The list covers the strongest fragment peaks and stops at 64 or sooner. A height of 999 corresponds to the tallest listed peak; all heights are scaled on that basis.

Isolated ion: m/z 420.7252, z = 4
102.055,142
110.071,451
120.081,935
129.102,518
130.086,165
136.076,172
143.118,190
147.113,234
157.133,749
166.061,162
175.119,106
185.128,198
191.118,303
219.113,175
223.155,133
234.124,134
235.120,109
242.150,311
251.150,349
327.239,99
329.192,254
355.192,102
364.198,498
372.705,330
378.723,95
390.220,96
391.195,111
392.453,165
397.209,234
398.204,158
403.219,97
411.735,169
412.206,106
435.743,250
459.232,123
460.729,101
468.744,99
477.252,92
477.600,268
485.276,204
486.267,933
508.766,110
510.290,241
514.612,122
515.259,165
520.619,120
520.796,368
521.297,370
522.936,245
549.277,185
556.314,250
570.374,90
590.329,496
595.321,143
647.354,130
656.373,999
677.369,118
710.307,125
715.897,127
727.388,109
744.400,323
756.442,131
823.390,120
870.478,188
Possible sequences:
1. LHKDEEALPHISYK: 99%
PTMs: none
Share of listed intensity explained: 32%
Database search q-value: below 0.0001
From protein: Binding-protein-dependent transport systems inner membrane component (Amuc_1854, B2UN57)
Position in protein: 228-241
Taxon: Akkermansia muciniphila
Neutral mass: 1678.872 Da
Labelled peaks:
102.055 → immonium E
110.071 → immonium H
129.102 → y(1)-H2O
130.086 → y(1)-NH3
136.076 → immonium Y
147.113 → y(1)
223.155 → a(2)
251.150 → b(2)
364.198 → y(6)-NH3++
372.705 → y(6)++
392.453 → y(13)++++
397.209 → y(3)
412.206 → b(7)++
468.744 → b(8)++
477.252 → y(12)+++
508.766 → b(9)-NH3++
510.290 → y(4)
522.936 → y(13)+++
647.354 → y(5)
727.388 → y(6)-NH3
744.400 → y(6)
823.390 → b(7)

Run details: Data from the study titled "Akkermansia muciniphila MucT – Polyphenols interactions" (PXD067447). The sample was prepared from Akkermansia muciniphila ATCC BAA-835. Sample conditions: strain: MucT (ATCC BAA-835); material: cells; medium: basal medium; treatment: vehicle control; time: 12 h. Digested with trypsin. The fragmentation method was HCD, and the measurements were made on Orbitrap Exploris 480.